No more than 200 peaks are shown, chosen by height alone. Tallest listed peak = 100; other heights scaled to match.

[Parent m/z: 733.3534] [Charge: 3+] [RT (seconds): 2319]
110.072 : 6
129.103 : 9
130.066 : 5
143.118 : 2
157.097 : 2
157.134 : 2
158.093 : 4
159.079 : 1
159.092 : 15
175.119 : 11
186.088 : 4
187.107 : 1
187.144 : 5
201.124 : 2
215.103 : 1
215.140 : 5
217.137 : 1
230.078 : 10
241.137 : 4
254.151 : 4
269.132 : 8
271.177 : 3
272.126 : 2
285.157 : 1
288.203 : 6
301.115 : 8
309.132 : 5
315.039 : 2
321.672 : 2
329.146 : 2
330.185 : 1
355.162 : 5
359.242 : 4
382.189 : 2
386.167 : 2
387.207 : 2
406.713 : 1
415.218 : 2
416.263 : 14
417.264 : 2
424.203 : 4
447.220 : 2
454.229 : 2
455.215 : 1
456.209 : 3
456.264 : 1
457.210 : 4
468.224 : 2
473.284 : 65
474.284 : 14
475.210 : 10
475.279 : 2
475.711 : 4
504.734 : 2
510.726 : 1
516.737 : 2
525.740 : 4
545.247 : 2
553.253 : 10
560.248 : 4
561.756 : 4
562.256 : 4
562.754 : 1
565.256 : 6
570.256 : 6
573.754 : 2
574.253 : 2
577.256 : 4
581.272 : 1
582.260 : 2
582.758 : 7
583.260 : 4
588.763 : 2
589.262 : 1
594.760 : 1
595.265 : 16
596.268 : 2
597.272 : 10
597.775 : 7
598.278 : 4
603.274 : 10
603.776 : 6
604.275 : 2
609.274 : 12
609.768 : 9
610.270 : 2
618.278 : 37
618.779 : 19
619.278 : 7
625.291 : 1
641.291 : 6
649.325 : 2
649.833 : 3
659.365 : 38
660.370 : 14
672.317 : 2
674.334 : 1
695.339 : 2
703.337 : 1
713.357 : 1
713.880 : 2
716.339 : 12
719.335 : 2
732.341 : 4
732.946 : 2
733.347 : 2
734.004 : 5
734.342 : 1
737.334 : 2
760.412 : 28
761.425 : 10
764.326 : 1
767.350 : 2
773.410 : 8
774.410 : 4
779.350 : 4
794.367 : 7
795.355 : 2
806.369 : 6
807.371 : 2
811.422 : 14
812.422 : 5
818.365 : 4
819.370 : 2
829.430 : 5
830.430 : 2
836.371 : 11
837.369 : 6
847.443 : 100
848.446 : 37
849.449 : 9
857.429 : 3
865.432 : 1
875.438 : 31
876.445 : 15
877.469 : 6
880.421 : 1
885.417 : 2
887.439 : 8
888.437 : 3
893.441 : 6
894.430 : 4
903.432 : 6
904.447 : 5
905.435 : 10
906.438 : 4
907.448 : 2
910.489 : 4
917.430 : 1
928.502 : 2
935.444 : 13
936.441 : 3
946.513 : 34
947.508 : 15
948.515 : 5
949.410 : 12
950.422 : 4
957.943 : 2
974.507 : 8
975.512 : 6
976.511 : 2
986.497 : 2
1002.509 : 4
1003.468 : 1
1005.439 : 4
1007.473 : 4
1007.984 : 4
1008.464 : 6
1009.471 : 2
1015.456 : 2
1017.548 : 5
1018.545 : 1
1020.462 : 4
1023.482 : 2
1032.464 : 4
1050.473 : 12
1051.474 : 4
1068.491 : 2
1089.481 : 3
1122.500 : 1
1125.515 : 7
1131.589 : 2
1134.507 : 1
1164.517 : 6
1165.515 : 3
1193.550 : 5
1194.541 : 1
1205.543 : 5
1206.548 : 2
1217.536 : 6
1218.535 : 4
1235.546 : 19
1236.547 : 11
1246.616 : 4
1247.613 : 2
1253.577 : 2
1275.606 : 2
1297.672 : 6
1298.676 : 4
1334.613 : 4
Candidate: (carb)-M(ox)IHGNPSGVDNAVSTWGGALR [98%]
PTMs: carbamylation on the N-terminus and oxidation on M1; Elemental formula: C92H144N30O31S; Calculated monoisotopic mass: 2197.0334 Da; Precursor error: +2.2 ppm; Bond coverage: 13 of 20; Protein match: Mevalonate kinase (MVK, Q03426); Location: 195-215; Protein's organism: Homo sapiens; Observed mass: 2197.038 Da
Ions assigned:
  847.443 y8
  473.284 y5
  659.365 y6
  848.446 y8 13C
  946.513 y9
  760.412 y7
  947.508 y9 13C
  159.092 W immonium
  474.284 y5 13C
  660.370 y6 13C
  416.263 y4
  175.119 y1
  849.449 y8 13C2
  301.115 DNA internal
  110.072 H immonium
  288.203 y2
  570.256 PSGVDN internal
  309.132 HGN internal
  948.515 y9 13C2
  829.430 y8-H2O
  355.162 b6 2+
  1017.548 y10
  732.341 b7-CH4SO
  158.093 y1-NH3
  186.088 GGA internal
  359.242 y3
  1246.616 y12
  456.209 PSGVD internal
  271.177 y2-NH3
  888.437 b9-CH4SO
  417.264 y4 13C
  928.502 y9-H2O
  386.167 GVDN internal
  830.430 y8-H2O 13C
  733.347 b7-CH4SO 13C
  321.672 y6-NH3 2+
  272.126 GVD internal
  1247.613 y12 13C
  1131.589 y11
  329.146 VDN internal
  415.218 y8-H2O 2+
  1003.468 b20-H2O 2+
  330.185 y6 2+
  285.157 NAV internal
  1018.545 y10 13C

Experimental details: The origin of the sample is Homo sapiens. Protease used: trypsin. Spectra were acquired by HCD fragmentation.